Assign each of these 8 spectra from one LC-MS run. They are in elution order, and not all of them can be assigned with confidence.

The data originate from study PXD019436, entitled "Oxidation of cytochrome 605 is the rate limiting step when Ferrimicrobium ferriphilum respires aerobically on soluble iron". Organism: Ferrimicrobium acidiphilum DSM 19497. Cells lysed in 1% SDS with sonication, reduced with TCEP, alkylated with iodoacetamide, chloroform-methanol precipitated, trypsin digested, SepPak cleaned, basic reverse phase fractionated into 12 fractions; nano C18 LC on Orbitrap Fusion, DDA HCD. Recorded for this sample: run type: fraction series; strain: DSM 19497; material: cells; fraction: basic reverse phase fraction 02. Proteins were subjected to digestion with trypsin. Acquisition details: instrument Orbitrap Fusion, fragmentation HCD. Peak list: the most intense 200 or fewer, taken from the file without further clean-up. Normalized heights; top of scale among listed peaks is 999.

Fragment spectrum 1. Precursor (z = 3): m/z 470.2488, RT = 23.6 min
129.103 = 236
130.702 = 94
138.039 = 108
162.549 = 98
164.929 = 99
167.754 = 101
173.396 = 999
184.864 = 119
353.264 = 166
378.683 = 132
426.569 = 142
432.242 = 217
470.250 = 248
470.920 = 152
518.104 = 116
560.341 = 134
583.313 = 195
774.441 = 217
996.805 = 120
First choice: DKDYIVDKGEVK
Confidence: probable
Mods: none
Cleavages seen: 4 of 11
Protein match: Protein translocase subunit SecA (secA, A0A0D8FVV7)
Organism: Ferrimicrobium acidiphilum
Peak assignments: y1-H2O (129.103), y4 (432.242), precursor+++ (470.250), y5 (560.341), y10++ (583.313), y7 (774.441)

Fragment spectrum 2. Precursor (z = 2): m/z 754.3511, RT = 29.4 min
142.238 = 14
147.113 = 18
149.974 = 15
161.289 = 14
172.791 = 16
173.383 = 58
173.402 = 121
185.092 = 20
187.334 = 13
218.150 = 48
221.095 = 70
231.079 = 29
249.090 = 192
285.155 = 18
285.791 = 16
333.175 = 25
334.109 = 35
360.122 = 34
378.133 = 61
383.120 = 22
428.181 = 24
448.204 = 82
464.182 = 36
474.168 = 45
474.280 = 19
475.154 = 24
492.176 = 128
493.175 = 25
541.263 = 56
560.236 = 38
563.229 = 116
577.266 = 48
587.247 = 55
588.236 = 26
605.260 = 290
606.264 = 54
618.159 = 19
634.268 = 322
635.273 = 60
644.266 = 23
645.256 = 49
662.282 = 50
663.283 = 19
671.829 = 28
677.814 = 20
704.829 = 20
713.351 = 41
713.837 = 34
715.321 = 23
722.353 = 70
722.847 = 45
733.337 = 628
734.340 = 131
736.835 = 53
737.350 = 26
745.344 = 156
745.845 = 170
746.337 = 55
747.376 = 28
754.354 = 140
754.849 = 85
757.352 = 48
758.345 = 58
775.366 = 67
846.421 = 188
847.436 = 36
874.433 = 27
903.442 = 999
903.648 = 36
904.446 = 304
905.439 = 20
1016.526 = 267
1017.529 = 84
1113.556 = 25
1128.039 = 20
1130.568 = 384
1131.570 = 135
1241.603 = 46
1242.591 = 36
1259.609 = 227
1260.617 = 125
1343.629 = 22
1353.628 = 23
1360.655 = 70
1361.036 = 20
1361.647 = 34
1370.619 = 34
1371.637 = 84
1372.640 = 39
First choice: M[Oxidation]TENLGIVADDDAK
Confidence: confident
Mods: oxidation on M1
Cleavages seen: 13 of 13
Protein match: Putative short-chain type dehydrogenase/reductase (FEAC_14920, A0A0D8FTW6)
Organism: Ferrimicrobium acidiphilum
Peak assignments: y1 (147.113), b2-CH4SO (185.092), y2 (218.150), a2 (221.095), b2-H2O (231.079), b2 (249.090), internal NLG (285.155), y3 (333.175), b3-H2O (360.122), b3 (378.133), b4-CH4SO (428.181), y4 (448.204), a4 (464.182), b4-H2O (474.168), b4-NH3 (475.154), b4 (492.176), b4 isotope (493.175), b5-CH4SO (541.263), y5 (563.229), a5 (577.266), b5-H2O (587.247), b5-NH3 (588.236), b5 (605.260), b5 isotope (606.264), y6 (634.268), y6 isotope (635.273), b6-H2O (644.266), b6-NH3 (645.256), b6 (662.282), b6 isotope (663.283), y13-H2O++ (671.829), y7-H2O (715.321), precursor-CH4SO++ (722.353), y7 (733.337), y7 isotope (734.340), precursor-H2O++ (745.344), precursor-NH3++ (745.845), precursor++ (754.354), precursor++ isotope (754.849), b7-H2O (757.352), b7-NH3 (758.345), b7 (775.366), y8 (846.421), b8 (874.433), y9 (903.442), y9 isotope (904.446), y10 (1016.526), y10 isotope (1017.529), y11 (1130.568), y11 isotope (1131.570), y12-H2O (1241.603), y12-NH3 (1242.591), y12 (1259.609), y12 isotope (1260.617), y13-NH3 (1343.629), y13 (1360.655), y13 isotope (1361.647)

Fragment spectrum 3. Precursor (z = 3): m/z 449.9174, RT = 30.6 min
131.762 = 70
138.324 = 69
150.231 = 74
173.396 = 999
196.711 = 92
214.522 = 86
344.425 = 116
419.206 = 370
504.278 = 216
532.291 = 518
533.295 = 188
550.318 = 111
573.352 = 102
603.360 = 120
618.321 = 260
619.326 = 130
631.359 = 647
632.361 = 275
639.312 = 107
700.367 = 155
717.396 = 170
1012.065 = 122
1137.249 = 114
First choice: RFDIVVNAGTQK
Confidence: probable
Mods: none
Cleavages seen: 5 of 11
Protein match: Bacterial membrane protein YfhO (FEAC_03120, A0A0D8FXK0)
Organism: Ferrimicrobium acidiphilum
Peak assignments: b3 (419.206), y5 (504.278), b4 (532.291), b4 isotope (533.295), a5 (603.360), y6 (618.321), y6 isotope (619.326), b5 (631.359), b5 isotope (632.361), y7-NH3 (700.367), y7 (717.396)

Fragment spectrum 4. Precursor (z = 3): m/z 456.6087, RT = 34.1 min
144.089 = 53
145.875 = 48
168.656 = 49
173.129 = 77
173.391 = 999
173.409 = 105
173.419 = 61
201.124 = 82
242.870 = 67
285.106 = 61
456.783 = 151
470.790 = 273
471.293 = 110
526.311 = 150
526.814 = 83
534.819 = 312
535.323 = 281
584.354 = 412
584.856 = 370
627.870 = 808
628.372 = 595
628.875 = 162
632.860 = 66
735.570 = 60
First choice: LSVQSLVVGPGRR
Confidence: probable
Mods: none
Cleavages seen: 4 of 12
Protein match: Uncharacterized protein (FEAC_28420, A0A0D8FT56)
Organism: Ferrimicrobium acidiphilum
Peak assignments: a2 (173.129), b2 (201.124), y9++ (470.790), y9++ isotope (471.293), y10-NH3++ (526.311), y10-NH3++ isotope (526.814), y10++ (534.819), y10++ isotope (535.323), y11++ (584.354), y11++ isotope (584.856), y12++ (627.870), y12++ isotope (628.372), y12++ 2nd isotope (628.875)

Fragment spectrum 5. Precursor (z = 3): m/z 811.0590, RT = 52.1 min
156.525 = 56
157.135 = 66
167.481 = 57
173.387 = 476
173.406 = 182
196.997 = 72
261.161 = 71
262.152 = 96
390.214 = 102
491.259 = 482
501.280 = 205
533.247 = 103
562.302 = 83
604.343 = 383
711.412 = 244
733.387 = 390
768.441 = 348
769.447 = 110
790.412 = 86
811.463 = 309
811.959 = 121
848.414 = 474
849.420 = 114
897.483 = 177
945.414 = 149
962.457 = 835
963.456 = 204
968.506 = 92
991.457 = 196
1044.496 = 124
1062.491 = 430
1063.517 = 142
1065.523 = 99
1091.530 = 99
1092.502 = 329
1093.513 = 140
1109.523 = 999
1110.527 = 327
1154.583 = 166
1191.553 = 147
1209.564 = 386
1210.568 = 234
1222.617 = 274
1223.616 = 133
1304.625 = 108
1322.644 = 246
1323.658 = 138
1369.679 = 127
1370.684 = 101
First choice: TGVGMSPVFDAFLFNDEITQSR
Confidence: confident
Mods: none
Cleavages seen: 11 of 21
Protein match: Glutamine synthetase (glnA1, A0A0D8FVU3)
Organism: Ferrimicrobium acidiphilum
Peak assignments: internal FL (261.161), y2 (262.152), y3 (390.214), y4 (491.259), y5 (604.343), y6 (733.387), y7 (848.414), y7 isotope (849.420), y8 (962.457), y8 isotope (963.456), b10 (991.457), b11 (1062.491), y9-NH3 (1092.502), y9-NH3 isotope (1093.513), y9 (1109.523), y9 isotope (1110.527), b12-H2O (1191.553), b12 (1209.564), b12 isotope (1210.568), y10 (1222.617), y10 isotope (1223.616), b13 (1322.644), b13 isotope (1323.658), y11 (1369.679), y11 isotope (1370.684)

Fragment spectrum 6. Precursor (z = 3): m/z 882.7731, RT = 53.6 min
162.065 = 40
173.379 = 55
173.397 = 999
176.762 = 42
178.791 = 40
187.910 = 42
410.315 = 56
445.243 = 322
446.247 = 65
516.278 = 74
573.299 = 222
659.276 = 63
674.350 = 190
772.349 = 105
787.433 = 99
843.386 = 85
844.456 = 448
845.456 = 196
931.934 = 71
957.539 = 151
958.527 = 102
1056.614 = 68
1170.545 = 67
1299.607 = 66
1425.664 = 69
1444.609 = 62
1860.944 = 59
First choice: DLDEWLAQQAESGFVIGLTGAPGSGK
Confidence: confident
Mods: none
Cleavages seen: 13 of 25
Protein match: Putative GTPase (FEAC_06530, A0A0D8FX37)
Organism: Ferrimicrobium acidiphilum
Peak assignments: y5 (445.243), y5 isotope (446.247), y6 (516.278), y7 (573.299), b5 (659.276), y8 (674.350), b6 (772.349), y9 (787.433), b7 (843.386), y10 (844.456), y10 isotope (845.456), y11 (957.539), y12 (1056.614), b10 (1170.545), b11 (1299.607)

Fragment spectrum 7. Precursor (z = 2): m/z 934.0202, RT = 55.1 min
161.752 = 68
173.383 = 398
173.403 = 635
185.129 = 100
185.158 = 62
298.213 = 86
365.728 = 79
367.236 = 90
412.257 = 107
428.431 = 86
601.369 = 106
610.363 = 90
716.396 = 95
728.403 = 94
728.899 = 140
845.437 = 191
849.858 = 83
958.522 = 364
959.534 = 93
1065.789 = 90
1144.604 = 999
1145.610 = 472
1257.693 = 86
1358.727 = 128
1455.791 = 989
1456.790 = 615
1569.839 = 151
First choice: LALNPTIWIEDLAIER
Confidence: confident
Mods: none
Cleavages seen: 10 of 15
Protein match: Folylpolyglutamate synthase (fgs, A0A0D8FXS4)
Organism: Ferrimicrobium acidiphilum
Peak assignments: b2 (185.129), b3 (298.213), b4 (412.257), y5 (601.369), b6 (610.363), y6 (716.396), y12++ (728.403), y12++ isotope (728.899), y7 (845.437), y8 (958.522), y9 (1144.604), y9 isotope (1145.610), y10 (1257.693), y11 (1358.727), y12 (1455.791), y12 isotope (1456.790), y13 (1569.839)

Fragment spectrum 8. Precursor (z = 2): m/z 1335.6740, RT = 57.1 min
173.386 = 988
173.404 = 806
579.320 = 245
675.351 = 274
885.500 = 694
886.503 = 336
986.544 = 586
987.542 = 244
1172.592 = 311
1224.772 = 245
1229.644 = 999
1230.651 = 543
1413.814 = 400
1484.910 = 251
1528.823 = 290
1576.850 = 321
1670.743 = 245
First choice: [Gln->pyro-Glu]-QALTSITDSELDALGWTPIGQAPFR
Confidence: possible
Peak assignments: b6-H2O (579.320), y6 (675.351), y8 (885.500), y8 isotope (886.503), y9 (986.544), y9 isotope (987.542), y11 (1229.644), y11 isotope (1230.651)